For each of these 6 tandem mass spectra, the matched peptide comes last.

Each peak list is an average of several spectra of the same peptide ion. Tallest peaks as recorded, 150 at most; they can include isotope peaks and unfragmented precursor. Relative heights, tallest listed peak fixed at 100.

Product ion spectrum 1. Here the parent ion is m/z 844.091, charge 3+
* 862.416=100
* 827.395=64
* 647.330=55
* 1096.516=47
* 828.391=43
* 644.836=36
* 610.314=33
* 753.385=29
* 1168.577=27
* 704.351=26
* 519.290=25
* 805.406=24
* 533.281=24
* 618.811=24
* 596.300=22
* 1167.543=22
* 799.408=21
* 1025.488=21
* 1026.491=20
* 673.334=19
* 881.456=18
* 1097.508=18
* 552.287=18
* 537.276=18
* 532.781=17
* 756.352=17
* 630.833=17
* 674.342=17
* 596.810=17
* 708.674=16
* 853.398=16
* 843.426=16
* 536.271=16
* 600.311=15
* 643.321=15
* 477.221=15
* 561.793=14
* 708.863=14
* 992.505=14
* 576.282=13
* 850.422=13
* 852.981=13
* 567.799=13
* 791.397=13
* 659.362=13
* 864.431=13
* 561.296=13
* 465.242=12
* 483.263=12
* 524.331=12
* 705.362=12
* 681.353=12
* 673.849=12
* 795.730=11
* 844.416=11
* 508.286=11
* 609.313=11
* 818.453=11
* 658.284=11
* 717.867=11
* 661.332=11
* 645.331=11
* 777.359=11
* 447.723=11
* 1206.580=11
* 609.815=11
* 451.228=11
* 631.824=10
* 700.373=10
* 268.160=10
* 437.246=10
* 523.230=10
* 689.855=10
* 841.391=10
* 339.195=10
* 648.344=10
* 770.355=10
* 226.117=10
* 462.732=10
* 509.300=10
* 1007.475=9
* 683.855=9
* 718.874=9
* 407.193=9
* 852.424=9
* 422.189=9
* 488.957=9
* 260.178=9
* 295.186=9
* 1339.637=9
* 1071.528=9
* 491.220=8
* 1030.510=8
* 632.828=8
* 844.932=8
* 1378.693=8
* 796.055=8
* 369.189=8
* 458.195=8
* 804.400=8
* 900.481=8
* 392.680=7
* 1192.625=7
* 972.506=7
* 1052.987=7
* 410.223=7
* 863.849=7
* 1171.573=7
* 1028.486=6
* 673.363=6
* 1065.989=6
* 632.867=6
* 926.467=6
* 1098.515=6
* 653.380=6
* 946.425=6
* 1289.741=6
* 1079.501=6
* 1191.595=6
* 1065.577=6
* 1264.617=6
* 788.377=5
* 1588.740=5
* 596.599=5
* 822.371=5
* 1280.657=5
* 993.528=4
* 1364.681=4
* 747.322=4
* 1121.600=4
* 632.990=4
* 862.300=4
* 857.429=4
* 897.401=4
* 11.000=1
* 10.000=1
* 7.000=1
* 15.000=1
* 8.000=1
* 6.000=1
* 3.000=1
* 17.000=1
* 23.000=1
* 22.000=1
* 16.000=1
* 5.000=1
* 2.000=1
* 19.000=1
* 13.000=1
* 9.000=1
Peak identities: 477.22 -> y5; 576.28 -> y6; 647.33 -> y7; 704.35 -> y8; 805.41 -> y9; 862.42 -> y10; 1025.49 -> y11; 1096.52 -> y12; 1167.54 -> y13; 1339.64 -> y15; 852.42 -> y19²⁺; 226.12 -> b3; 465.24 -> b6; 536.27 -> b7; 756.35 -> b9; 827.40 -> b10; 1191.60 -> b14; 788.38 -> y9-NH3; 1007.48 -> y11-H2O; 1079.50 -> y12-NH3; 437.25 -> a6; 508.29 -> a7; 799.41 -> a10; 268.16 -> int(PVA); 339.20 -> int(PVAA); 407.19 -> int(TAAY); 648.34 -> y7 M+1; 705.36 -> y8 M+1; 828.39 -> b10 M+1; 1026.49 -> y11 M+1; 1097.51 -> y12 M+1; 1098.52 -> y12 M+2
Best hit: GAPPAAAYGAPPVAATAAYGTGAVASDGK
Confidence: very strong

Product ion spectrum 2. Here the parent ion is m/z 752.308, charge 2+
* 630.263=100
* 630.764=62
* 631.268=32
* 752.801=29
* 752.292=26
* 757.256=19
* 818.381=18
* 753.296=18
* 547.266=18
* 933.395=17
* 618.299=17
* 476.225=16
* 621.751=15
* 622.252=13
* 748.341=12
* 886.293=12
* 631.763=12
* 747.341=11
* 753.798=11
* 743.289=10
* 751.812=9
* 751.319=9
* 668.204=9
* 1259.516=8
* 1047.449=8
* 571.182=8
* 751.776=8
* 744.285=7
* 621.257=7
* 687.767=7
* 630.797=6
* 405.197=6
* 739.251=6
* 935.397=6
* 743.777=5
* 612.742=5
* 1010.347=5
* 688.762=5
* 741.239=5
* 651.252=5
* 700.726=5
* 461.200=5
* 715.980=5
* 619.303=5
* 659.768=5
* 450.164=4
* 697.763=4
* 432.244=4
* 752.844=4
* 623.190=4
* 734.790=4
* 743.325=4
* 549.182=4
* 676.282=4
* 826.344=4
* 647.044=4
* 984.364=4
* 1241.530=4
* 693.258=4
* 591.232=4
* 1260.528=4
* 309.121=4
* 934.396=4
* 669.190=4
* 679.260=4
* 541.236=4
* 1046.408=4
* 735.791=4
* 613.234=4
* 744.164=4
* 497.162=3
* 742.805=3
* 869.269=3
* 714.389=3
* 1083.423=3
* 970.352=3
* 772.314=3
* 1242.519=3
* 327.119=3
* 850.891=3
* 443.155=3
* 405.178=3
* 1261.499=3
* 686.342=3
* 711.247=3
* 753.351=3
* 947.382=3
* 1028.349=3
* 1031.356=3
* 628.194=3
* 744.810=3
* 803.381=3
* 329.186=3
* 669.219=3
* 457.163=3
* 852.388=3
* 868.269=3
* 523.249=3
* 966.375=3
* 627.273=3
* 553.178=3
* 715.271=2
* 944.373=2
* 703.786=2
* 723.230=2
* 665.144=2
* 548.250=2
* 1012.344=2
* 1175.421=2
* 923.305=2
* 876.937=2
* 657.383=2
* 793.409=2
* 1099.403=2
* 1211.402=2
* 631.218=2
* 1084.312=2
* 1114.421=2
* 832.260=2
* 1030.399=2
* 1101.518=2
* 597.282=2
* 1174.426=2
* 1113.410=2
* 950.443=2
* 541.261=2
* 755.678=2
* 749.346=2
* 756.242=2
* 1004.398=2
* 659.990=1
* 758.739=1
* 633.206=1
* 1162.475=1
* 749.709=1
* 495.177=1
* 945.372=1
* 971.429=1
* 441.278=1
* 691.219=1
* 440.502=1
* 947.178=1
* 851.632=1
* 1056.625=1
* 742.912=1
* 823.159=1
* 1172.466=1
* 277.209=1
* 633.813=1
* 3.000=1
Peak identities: 405.20 -> y3; 476.23 -> y4; 547.27 -> y5; 618.30 -> y6; 747.34 -> y7; 818.38 -> y8; 933.40 -> y9; 1047.45 -> y10; 1162.48 -> y11; 1259.52 -> y12; 630.26 -> y12²⁺; 687.77 -> y13²⁺; 457.16 -> b4; 571.18 -> b5; 757.26 -> b7; 886.29 -> b8; 1028.35 -> b10; 1099.40 -> b11; 1030.40 -> y10-NH3; 1241.53 -> y12-H2O; 621.26 -> y12-H2O²⁺; 621.75 -> y12-NH3²⁺; 679.26 -> y13-NH3²⁺; 553.18 -> b5-H2O; 668.20 -> b6-H2O; 669.19 -> b6-NH3; 739.25 -> b7-H2O; 868.27 -> b8-H2O; 869.27 -> b8-NH3; 1010.35 -> b10-H2O; 1211.40 -> b12-NH3; 743.29 -> precursor-H2O²⁺; 743.78 -> precursor-NH3²⁺; 752.29 -> precursor²⁺; 327.12 -> int(PDN); 619.30 -> y6 M+1; 622.25 -> y12-NH3²⁺ M+1; 630.76 -> y12²⁺ M+1; 631.27 -> y12²⁺ M+2; 631.76 -> y12²⁺ M+3; 669.22 -> b6-H2O M+1; 744.29 -> precursor-NH3²⁺ M+1; 752.80 -> precursor²⁺ M+1; 753.30 -> precursor²⁺ M+2; 753.80 -> precursor²⁺ M+3; 934.40 -> y9 M+1; 1242.52 -> y12-H2O M+1; 1260.53 -> y12 M+1
Best hit: EDPDNDAEAAAEEK
Confidence: very strong

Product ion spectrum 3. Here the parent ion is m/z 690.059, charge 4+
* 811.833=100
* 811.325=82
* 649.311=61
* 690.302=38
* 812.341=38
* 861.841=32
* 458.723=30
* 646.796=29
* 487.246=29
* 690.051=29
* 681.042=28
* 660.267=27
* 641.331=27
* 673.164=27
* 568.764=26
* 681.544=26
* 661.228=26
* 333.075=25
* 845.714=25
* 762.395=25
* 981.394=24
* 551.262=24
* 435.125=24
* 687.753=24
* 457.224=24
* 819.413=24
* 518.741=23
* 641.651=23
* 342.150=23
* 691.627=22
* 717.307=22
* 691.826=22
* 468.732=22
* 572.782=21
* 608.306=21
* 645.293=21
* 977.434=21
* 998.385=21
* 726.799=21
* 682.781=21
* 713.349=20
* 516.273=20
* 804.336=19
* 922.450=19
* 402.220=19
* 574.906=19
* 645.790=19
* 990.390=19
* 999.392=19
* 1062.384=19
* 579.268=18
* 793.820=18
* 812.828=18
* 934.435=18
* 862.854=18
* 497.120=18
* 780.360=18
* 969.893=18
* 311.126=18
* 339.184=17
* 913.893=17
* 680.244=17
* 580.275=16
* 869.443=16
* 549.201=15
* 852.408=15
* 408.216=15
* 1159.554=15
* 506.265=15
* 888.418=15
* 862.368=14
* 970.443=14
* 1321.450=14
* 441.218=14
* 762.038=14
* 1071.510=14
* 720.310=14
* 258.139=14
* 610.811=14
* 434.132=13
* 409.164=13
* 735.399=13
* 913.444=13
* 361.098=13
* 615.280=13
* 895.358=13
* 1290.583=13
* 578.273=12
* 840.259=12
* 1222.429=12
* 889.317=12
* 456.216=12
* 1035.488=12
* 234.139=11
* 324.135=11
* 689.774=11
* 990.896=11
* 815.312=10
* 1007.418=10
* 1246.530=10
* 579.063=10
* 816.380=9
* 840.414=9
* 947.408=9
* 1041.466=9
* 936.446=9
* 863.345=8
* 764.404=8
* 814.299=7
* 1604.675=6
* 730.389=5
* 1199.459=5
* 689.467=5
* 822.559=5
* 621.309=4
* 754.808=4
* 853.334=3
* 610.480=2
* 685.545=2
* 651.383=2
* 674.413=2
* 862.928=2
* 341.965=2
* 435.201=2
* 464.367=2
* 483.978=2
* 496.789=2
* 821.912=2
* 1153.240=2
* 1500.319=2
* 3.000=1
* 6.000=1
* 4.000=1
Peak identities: 234.14 -> y2; 402.22 -> y4; 516.27 -> y5; 816.38 -> y7; 913.44 -> y8; 457.22 -> y8²⁺; 970.44 -> y9; 1071.51 -> y10; 645.29 -> y12²⁺; 811.33 -> y15²⁺; 861.84 -> y16²⁺; 574.91 -> y16³⁺; 969.89 -> y18²⁺; 998.39 -> y19²⁺; 342.15 -> b3; 441.22 -> b4; 578.27 -> b5; 649.31 -> b6; 762.40 -> b7; 819.41 -> b8; 934.44 -> b9; 1035.49 -> b10; 568.76 -> b11²⁺; 853.33 -> y16-NH3²⁺; 324.14 -> b3-H2O; 458.72 -> b9-H2O²⁺; 1290.58 -> b13-H2O; 913.89 -> b18-H2O²⁺; 621.31 -> a6; 685.55 -> precursor-H2O⁴⁺; 690.05 -> precursor⁴⁺; 333.08 -> int(N[Deamidated]GC[Carbamidomethyl]); 434.13 -> int(TN[Deamidated]GC[Carbamidomethyl]); 645.79 -> y12²⁺ M+1; 690.30 -> precursor⁴⁺ M+1; 811.83 -> y15²⁺ M+1; 812.34 -> y15²⁺ M+2
Best hit: GFHVHALGDTTN[Deamidated]GC[Carbamidomethyl]MSTGPHYNPASK
Confidence: very strong

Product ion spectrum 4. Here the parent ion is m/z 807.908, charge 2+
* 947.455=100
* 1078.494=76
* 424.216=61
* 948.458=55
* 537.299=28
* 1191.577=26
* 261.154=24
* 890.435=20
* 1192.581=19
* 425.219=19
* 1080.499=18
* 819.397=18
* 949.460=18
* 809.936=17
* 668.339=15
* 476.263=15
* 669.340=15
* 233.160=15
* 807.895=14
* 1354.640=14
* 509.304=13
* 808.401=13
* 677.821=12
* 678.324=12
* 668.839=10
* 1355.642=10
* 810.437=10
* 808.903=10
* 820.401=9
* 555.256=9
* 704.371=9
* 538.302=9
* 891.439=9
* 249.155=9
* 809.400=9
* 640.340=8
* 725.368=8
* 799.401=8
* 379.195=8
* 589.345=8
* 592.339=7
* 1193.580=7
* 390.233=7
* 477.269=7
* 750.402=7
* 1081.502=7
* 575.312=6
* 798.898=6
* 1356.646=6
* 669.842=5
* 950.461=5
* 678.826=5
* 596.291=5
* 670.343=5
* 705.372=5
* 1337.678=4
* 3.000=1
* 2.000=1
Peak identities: 476.26 -> y4; 589.35 -> y5; 704.37 -> y6; 819.40 -> y7; 890.44 -> y8; 947.46 -> y9; 1078.49 -> y10; 1191.58 -> y11; 596.29 -> y11²⁺; 1354.64 -> y12; 677.82 -> y12²⁺; 261.15 -> b2; 424.22 -> b3; 537.30 -> b4; 668.34 -> b5; 233.16 -> a2; 509.30 -> a4; 640.34 -> a5; 798.90 -> precursor-H2O²⁺; 807.90 -> precursor²⁺; 390.23 -> int(LYL); 425.22 -> b3 M+1; 477.27 -> y4 M+1; 538.30 -> b4 M+1; 678.32 -> y12²⁺ M+1; 678.83 -> y12²⁺ M+2; 705.37 -> y6 M+1; 799.40 -> precursor-H2O²⁺ M+1; 808.40 -> precursor²⁺ M+1; 808.90 -> precursor²⁺ M+2; 809.40 -> precursor²⁺ M+3; 820.40 -> y7 M+1; 891.44 -> y8 M+1; 948.46 -> y9 M+1; 949.46 -> y9 M+2; 950.46 -> y9 M+3; 1192.58 -> y11 M+1; 1193.58 -> y11 M+2; 1355.64 -> y12 M+1; 1356.65 -> y12 M+2
Best hit: FLYLMGADDISLEK
Confidence: very strong

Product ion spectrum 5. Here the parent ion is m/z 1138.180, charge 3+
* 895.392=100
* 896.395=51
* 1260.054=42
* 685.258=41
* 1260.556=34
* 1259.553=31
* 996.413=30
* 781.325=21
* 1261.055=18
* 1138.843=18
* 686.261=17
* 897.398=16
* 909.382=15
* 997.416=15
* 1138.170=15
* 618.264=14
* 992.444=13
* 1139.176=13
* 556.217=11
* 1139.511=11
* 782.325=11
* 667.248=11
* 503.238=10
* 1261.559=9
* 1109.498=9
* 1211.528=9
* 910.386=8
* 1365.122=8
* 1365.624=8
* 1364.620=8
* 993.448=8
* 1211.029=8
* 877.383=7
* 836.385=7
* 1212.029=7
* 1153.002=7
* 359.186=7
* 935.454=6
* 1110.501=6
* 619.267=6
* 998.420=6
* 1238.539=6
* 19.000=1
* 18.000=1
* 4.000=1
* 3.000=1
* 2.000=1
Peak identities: 359.19 -> y3; 503.24 -> y5; 618.26 -> y6; 781.33 -> y7; 909.38 -> y8; 996.41 -> y9; 1109.50 -> y10; 1238.54 -> y11; 1211.03 -> y22²⁺; 1259.55 -> y23²⁺; 1364.62 -> y25²⁺; 556.22 -> b5; 685.26 -> b6; 895.39 -> b8; 992.44 -> b9; 667.25 -> b6-H2O; 877.38 -> b8-H2O; 1138.17 -> precursor³⁺; 619.27 -> y6 M+1; 686.26 -> b6 M+1; 782.33 -> y7 M+1; 896.40 -> b8 M+1; 897.40 -> b8 M+2; 910.39 -> y8 M+1; 993.45 -> b9 M+1; 997.42 -> y9 M+1; 998.42 -> y9 M+2; 1110.50 -> y10 M+1; 1211.53 -> y22²⁺ M+1; 1212.03 -> y22²⁺ M+2; 1260.05 -> y23²⁺ M+1; 1260.56 -> y23²⁺ M+2; 1261.06 -> y23²⁺ M+3; 1365.12 -> y25²⁺ M+1; 1365.62 -> y25²⁺ M+2
Best hit: EEPEAEPLPPPVQMGEVSEEELSQYDGSDPK
Confidence: strong

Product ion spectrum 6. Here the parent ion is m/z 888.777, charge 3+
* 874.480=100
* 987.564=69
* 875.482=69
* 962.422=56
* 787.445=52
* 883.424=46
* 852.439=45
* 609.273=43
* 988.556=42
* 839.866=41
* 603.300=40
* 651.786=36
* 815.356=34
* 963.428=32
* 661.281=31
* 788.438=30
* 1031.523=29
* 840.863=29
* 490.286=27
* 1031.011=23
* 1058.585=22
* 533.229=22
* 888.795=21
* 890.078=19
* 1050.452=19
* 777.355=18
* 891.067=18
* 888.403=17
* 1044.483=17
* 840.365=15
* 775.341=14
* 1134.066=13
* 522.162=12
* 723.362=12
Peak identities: 490.29 -> y4; 787.45 -> y7; 874.48 -> y8; 987.56 -> y9; 1058.59 -> y10; 1031.01 -> y20²⁺; 533.23 -> b4; 661.28 -> b6; 815.36 -> b8; 962.42 -> b9; 788.44 -> y7 M+1; 875.48 -> y8 M+1; 963.43 -> b9 M+1; 988.56 -> y9 M+1; 1031.52 -> y20²⁺ M+1
Best hit: FEQQAGPGFSLESNNALSPTVITEK
Confidence: strong

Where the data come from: Material from Zea mays was analysed. These are CID spectra.